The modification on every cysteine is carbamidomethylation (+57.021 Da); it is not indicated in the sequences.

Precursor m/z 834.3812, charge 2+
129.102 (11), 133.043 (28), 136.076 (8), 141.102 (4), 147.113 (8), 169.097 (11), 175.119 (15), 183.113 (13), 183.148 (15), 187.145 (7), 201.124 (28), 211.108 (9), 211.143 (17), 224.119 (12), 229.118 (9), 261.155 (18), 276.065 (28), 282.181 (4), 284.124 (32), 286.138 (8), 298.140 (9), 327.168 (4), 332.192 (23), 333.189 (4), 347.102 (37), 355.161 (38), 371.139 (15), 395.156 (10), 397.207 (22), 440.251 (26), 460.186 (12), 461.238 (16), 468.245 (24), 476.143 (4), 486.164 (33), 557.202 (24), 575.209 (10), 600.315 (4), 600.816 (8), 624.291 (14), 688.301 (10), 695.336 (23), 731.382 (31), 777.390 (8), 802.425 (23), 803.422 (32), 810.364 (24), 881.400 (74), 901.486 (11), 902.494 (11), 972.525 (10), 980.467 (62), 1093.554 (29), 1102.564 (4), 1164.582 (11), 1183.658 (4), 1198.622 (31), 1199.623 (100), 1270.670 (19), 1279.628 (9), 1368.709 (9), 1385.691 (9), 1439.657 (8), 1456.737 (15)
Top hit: EVCDALVADAYEAGGK - 0.99
Cleavages seen: 13 of 15
Organism: Myxococcus xanthus
Assignments:
m/z 129.10: y1-H2O
m/z 133.04: Imm-C(cam)
m/z 136.08: Imm-Y
m/z 147.11: y1
m/z 201.12: a2
m/z 211.11: b2-H2O
m/z 229.12: b2
m/z 261.16: y3
m/z 286.14: internal-VAD
m/z 332.19: y4
m/z 347.10: internal-CDA
m/z 371.14: b3-H2O
m/z 460.19: internal-CDAL
m/z 461.24: y5
m/z 486.16: b4-H2O
m/z 557.20: b5-H2O
m/z 575.21: b5
m/z 624.29: y6
m/z 688.30: b6
m/z 695.34: y7
m/z 810.36: y8
m/z 881.40: y9
m/z 980.47: y10
m/z 1093.55: y11
m/z 1164.58: y12
m/z 1279.63: y13
m/z 1439.66: y14
Probably mixed in: LPADAPEAVAPSPGAFR [z=2] - y1 175.12, b2 211.14, b3 282.18, b4 397.21, b5 468.25, y7 731.38, y8 802.43, y9 901.49, y10 972.53, y12 1198.62

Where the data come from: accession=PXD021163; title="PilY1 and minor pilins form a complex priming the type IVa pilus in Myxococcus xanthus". This one is from Myxococcus xanthus DK 1622. The sample: strain: DK1622 derivative. Proteolysis: trypsin. Measured on Q Exactive.